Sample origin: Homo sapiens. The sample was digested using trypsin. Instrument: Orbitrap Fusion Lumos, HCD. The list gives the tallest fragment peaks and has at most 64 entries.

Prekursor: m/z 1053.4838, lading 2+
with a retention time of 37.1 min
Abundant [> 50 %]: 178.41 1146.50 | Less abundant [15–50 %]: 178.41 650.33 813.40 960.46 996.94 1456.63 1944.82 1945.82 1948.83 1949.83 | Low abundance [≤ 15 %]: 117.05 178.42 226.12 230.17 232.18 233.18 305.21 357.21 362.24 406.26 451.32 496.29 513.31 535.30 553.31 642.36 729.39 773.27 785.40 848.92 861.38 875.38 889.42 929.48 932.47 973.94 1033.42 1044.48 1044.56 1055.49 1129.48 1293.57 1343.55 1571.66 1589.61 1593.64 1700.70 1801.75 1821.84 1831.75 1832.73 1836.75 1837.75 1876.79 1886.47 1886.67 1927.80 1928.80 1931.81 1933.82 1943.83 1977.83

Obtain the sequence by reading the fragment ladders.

For precursor m/z 1053.4838 and charge 2+: neutral mass 2104.953 Da.

y ions read from the C-terminal end; the starting point is water plus a proton (19.018):
y(n) 357.21: +338.19 = a gap, not read here
y(n) 513.31: +156.10 = R
y(n) 642.36: +129.05 = E
y(n) 729.39: +87.03 = S
y(n) 889.42: +160.03 = C(+57.02)
y(n) 1146.50: +257.08 = a mass that would fit C(+57.02) + P
y(n) 1293.57: +147.07 = F
y(n) 1456.63: +163.06 = Y
y(n) 1571.66: +115.03 = D
y(n) 1700.70: +129.04 = E
From the last y ion up to MH+: 405.26 = T with the terminal +304.21

b series from the N-terminal end, starting value H+ (1.007):
b1 406.26: +405.25 = T with the terminal +304.21
b2 535.30: +129.04 = E
b3 650.33: +115.03 = D
b4 813.40: +163.07 = Y
b5 960.46: +147.06 = F
b(n) 1593.64: +633.18 = a gap, not read here

Putting the steps together: [TMTpro]-TEDYF<257.08>C[Carbamidomethyl]SER<338.19>. This is not a full sequence.

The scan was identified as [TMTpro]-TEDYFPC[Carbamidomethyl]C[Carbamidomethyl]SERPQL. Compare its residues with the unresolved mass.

257.08: PC[Carbamidomethyl], 257.083 by calculation
338.19: PQL, 338.195 by calculation
Its calculated mass is 2104.952 Da, and the precursor gives 2104.953.

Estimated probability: 99%
Ion assignments:
  357.21 y3
  513.31 y4
  642.36 y5
  729.39 y6
  889.42 y7
  1146.50 y9
  1293.57 y10
  1456.63 y11
  1571.66 y12
  1700.70 y13
  406.26 b1
  535.30 b2
  650.33 b3
  813.40 b4
  960.46 b5
  1593.64 b10
  875.38 b11 2+
  496.29 y4-NH3
  1129.48 y9-NH3
  785.40 a4
  932.47 a5
  1044.48 parent-H2O 2+
  226.12 internal PQ
  305.21 whole tag